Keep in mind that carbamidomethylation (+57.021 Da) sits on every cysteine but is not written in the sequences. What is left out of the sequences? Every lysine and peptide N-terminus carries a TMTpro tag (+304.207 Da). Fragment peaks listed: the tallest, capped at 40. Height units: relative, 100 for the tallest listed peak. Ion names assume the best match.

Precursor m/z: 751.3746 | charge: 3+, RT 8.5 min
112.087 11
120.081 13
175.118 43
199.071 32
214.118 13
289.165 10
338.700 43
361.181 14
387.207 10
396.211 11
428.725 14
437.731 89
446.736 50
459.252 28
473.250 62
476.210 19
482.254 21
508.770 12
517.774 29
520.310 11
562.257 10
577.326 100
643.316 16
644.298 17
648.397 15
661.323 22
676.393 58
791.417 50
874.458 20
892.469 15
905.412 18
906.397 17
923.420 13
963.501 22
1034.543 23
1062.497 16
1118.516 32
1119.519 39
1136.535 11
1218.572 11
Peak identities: none made
Suggested sequence: not identified
Observed mass: 2251.102 Da

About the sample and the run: The material is from Homo sapiens. Sample conditions: run type: fraction series; material: spinal cord tissue; extract: high-pH reversed-phase peptide fraction; fraction: 62. Proteins were digested with trypsin. Acquired on Orbitrap Astral with HCD.